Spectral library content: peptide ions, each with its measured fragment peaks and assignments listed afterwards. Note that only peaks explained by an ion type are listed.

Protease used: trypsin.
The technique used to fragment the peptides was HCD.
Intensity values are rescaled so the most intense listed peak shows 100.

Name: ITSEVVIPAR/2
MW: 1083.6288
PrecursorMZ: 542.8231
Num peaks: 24
84.045 18 E-H2O immonium
86.097 100 L/I immonium
102.056 13 E immonium
112.088 4 R-NH3 immonium
158.093 3 y1-NH3+
175.119 17 y1+
187.144 25 a2+
197.129 7 b2-H2O+
215.139 16 b2+
284.160 6 b3-H2O+
298.139 3 internal SEV-H2O
300.119 4 internal TSE-H2O
316.152 7 internal SEV
318.130 5 internal TSE
326.182 9 y3-NH3+
343.209 16 y3+
413.204 3 b4-H2O+
417.198 4 internal TSEV
456.293 13 y4+
555.361 29 y5+
654.431 20 y6+
783.477 8 y7+
870.505 34 y8+
971.554 8 y9+
Chance of being right: 0.99

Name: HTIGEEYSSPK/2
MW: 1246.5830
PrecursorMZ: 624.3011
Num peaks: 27
101.108 3 K immonium
110.072 100 H immonium
129.103 16 y1-H2O+
130.087 19 y1-NH3+
136.076 9 Y immonium
147.113 14 y1+
157.098 5 internal SP-CO
171.113 3 internal IG
185.092 18 internal SP
187.144 6 internal TI-CO
211.119 4 a2+
215.140 4 internal TI
221.104 5 b2-H2O+
226.155 7 y2-H2O+
239.114 31 b2+
244.166 37 y2+
316.115 4 internal GEE
331.196 9 y3+
334.189 3 b3-H2O+
418.232 3 y4+
615.298 23 prec-H2O++
830.354 2 b7+
896.398 8 y8+
899.403 4 b8-H2O+
986.424 3 b9-H2O+
1009.478 15 y9+
1110.517 7 y10+
Chance of being right: 0.99

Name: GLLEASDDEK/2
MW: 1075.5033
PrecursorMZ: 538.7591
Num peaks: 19
84.045 14 E-H2O immonium
84.082 23 K-NH3 immonium
86.097 100 L/I immonium
88.040 8 D immonium
102.055 10 E immonium
129.103 25 y1-H2O+
130.086 15 y1-NH3+
143.118 24 a2+
147.113 25 y1+
171.113 16 b2+
258.145 9 y2-H2O+
276.155 5 y2+
284.198 3 b3+
593.245 6 y5+
646.266 3 y6-H2O+
664.275 17 y6+
775.302 3 y7-H2O+
793.320 11 y7+
906.400 3 y8+
Chance of being right: 0.99